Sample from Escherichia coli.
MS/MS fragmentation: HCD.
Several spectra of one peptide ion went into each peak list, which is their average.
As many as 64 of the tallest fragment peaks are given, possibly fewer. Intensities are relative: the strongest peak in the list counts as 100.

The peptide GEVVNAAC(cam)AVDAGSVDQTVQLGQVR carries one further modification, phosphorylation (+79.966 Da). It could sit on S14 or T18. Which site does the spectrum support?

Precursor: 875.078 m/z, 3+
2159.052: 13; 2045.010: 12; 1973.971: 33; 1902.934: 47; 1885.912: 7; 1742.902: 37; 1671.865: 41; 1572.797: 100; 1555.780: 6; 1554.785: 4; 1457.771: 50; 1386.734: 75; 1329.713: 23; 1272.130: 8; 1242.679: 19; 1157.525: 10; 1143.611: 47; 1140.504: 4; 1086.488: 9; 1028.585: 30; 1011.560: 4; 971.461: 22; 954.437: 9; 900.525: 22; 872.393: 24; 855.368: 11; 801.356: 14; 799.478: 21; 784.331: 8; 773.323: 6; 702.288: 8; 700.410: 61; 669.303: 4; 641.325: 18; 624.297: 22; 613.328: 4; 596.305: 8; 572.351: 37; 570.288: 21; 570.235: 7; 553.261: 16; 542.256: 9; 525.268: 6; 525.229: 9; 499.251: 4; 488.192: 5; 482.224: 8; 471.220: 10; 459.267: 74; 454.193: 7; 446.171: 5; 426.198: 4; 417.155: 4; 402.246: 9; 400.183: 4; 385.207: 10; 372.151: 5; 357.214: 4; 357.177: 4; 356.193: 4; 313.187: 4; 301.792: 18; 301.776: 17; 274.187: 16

S14 is the modified position, so the peptide reads GEVVNAAC(cam)AVDAGS(ph)VDQTVQLGQVR. ion(s): y8 at 900.525, y9 at 1028.585 and y10 at 1143.611 | fits: S14 | does not fit: T18.

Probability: 0.99
Matched peaks: 274.187 = y2, 402.246 = y3, 459.267 = y4, 572.351 = y5, 700.410 = y6, 799.478 = y7, 900.525 = y8, 1028.585 = y9, 1143.611 = y10, 1242.679 = y11, 385.207 = b4, 499.251 = b5, 570.288 = b6, 641.325 = b7, 801.356 = b8, 872.393 = b9, 971.461 = b10, 1086.488 = b11, 1157.525 = b12, 1011.560 = y9-NH3, 613.328 = y11-NH3(2+), 1554.785 = y15-H3PO4, 482.224 = b5-NH3, 553.261 = b6-NH3, 624.297 = b7-NH3, 784.331 = b8-NH3, 855.368 = b9-NH3, 954.437 = b10-NH3, 1140.504 = b12-NH3, 357.214 = a4, 313.187 = VVN internal, 356.193 = VNAA internal, 357.177 = AVDA internal, 417.155 = NAAC(cam) internal, 446.171 = C(cam)AVD internal, 1555.780 = y15-H3PO4+i